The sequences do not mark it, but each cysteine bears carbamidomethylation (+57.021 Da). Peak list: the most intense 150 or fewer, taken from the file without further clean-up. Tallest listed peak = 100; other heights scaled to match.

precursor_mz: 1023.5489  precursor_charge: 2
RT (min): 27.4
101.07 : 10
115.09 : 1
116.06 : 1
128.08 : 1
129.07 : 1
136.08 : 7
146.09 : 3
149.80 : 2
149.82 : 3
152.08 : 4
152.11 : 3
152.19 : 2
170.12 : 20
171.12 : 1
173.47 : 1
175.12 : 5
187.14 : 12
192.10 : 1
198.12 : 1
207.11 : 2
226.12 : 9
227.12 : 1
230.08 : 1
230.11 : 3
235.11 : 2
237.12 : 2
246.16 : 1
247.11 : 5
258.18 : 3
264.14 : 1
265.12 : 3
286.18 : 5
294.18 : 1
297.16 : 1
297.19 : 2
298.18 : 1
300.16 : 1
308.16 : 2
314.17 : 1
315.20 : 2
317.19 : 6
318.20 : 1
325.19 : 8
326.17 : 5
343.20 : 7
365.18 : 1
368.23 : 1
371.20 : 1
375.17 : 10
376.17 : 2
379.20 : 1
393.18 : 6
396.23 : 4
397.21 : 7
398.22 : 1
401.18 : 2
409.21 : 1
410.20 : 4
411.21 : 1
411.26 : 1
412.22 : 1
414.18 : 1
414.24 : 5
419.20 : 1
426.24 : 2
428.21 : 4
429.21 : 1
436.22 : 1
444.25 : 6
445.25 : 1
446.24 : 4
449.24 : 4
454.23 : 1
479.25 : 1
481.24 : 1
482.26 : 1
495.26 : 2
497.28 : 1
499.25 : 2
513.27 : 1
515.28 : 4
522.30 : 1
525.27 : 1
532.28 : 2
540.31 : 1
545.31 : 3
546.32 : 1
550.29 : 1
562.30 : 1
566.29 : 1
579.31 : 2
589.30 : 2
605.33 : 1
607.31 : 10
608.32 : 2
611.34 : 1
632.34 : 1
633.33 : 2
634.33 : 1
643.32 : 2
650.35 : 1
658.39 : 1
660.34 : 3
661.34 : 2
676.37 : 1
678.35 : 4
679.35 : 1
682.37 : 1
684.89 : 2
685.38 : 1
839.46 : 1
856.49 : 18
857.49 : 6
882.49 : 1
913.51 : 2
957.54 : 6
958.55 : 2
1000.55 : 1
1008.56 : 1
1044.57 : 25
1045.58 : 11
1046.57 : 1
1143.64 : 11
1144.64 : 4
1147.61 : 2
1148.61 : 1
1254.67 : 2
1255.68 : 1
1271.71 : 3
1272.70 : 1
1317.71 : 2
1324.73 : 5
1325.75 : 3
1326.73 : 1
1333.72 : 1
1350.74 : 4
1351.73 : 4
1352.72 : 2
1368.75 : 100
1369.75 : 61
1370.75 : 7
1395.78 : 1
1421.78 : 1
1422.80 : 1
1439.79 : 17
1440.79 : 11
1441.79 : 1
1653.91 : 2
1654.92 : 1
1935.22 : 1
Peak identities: 175.12 -> y1 +R, 246.16 -> y2 +A, 317.19 -> y3 +A, 446.24 -> y4 +E, 545.31 -> y5 +V, 658.39 -> y6 +L, 856.49 -> y8 +PT, 957.54 -> y9 +T, 1044.57 -> y10 +S, 1143.64 -> y11 +V, 1271.71 -> y12 +Q, 1368.75 -> y13 +P, 684.89 -> y13²⁺, 1439.79 -> y14 +A, 1653.91 -> y15 +K(+86.04), 265.12 -> b2 +YT, 393.18 -> b3 +Q, 607.31 -> b4 +K(+86.04), 678.35 -> b5 +A, 300.16 -> y3-NH3, 839.46 -> y8-NH3, 1254.67 -> y12-NH3, 1350.74 -> y13-H2O, 1351.73 -> y13-NH3, 676.37 -> y13-NH3²⁺, 1421.78 -> y14-H2O, 882.49 -> y16-H2O²⁺, 247.11 -> b2-H2O, 375.17 -> b3-H2O, 589.30 -> b4-H2O, 660.34 -> b5-H2O, 237.12 -> a2, 365.18 -> a3, 579.31 -> a4, 650.35 -> a5, 198.12 -> internal PQ-CO, 226.12 -> internal PQ, 230.11 -> internal TQ, 258.18 -> internal K(+86.04)A-CO, 286.18 -> internal K(+86.04)A, 297.16 -> internal APQ, 315.20 -> internal QK(+86.04)-CO, 325.19 -> internal PQV, 343.20 -> internal QK(+86.04), 371.20 -> internal VEAA, 396.23 -> internal APQV, 411.26 -> internal PTLV, 412.22 -> internal PQVS, 414.24 -> internal QK(+86.04)A, 426.24 -> internal TQK(+86.04)-H2O, 444.25 -> internal TQK(+86.04), 513.27 -> internal PQVST, 515.28 -> internal TQK(+86.04)A, 540.31 -> internal PTLVE, 611.34 -> internal PTLVEA, 101.07 -> imm. Q, 136.08 -> imm. Y, 227.12 -> internal PQ iso1, 318.20 -> y3 iso1, 376.17 -> b3-H2O iso1, 445.25 -> internal TQK(+86.04) iso1, 546.32 -> y5 iso1, 608.32 -> b4 iso1, 661.34 -> b5-H2O iso1, 685.38 -> y13²⁺ iso1, 857.49 -> y8 iso1, 958.55 -> y9 iso1, 1045.58 -> y10 iso1, 1144.64 -> y11 iso1, 1255.68 -> y12-NH3 iso1, 1272.70 -> y12 iso1, 1369.75 -> y13 iso1, 1370.75 -> y13 iso2, 1440.79 -> y14 iso1, 1441.79 -> y14 iso2, 1654.92 -> y15 iso1
Peptide call: YTQK(+86.04)APQVSTPTLVEAAR, probability 90%
Formula: C90H148N24O30
Intensity explained: 75%
Bonds covered: 15 of 17
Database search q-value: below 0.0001
Residues whose order the peaks leave open: Y1-T2, P11-T12

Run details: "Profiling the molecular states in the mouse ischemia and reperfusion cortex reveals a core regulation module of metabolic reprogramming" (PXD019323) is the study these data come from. Sample species: Mus musculus. Enzyme: trypsin. Instrument: Q Exactive Plus, HCD.